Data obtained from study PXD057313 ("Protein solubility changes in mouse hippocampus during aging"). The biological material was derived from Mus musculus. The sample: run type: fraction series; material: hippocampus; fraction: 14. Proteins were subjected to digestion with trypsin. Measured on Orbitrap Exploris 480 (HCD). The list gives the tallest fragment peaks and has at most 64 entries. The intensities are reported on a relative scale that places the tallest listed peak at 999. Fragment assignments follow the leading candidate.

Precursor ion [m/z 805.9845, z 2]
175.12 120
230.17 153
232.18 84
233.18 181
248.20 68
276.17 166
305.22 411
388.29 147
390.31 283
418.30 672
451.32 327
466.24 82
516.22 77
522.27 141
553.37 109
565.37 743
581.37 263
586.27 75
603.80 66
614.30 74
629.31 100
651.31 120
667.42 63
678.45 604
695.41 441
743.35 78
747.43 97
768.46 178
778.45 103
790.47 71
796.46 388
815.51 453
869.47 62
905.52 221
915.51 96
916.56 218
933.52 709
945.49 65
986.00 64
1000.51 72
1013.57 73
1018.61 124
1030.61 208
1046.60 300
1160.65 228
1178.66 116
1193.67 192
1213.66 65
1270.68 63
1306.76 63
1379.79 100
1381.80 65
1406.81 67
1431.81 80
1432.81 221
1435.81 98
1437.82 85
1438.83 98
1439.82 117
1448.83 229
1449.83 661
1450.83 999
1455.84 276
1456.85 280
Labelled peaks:
* 451.32 = y1+
* 565.37 = y2+
* 678.45 = y3+
* 815.51 = y4+
* 916.56 = y5+
* 1030.61 = y6+
* 1193.67 = y7+
* 418.30 = b1+
* 581.37 = b2+
* 695.41 = b3+
* 796.46 = b4+
* 933.52 = b5+
* 1046.60 = b6+
* 1160.65 = b7+
* 1013.57 = y6-NH3+
* 778.45 = b4-H2O+
* 915.51 = b5-H2O+
* 390.31 = a1+
* 553.37 = a2+
* 667.42 = a3+
* 768.46 = a4+
* 905.52 = a5+
* 1018.61 = a6+
* 466.24 = internal-NTHL
* 516.22 = internal-YNTH
* 305.22 = intact tag
Matches:
#1 (+304.21)-LYNTHLNK(+304.21) (very high, 99%)
Modifications: a TMTpro tag on the N-terminus and a TMTpro tag on K8; Elemental formula: C61[13C]14H121N15[15N]4O19; Calculated mass: 1609.9437 Da; Error: +6.7 ppm; Backbone bonds with an ion: 7 of 7; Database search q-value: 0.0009; From protein: Unconventional myosin-Va (Myo5a, Q99104); Protein positions: 527-534; Protein's organism: Mus musculus; Order taken from the database: none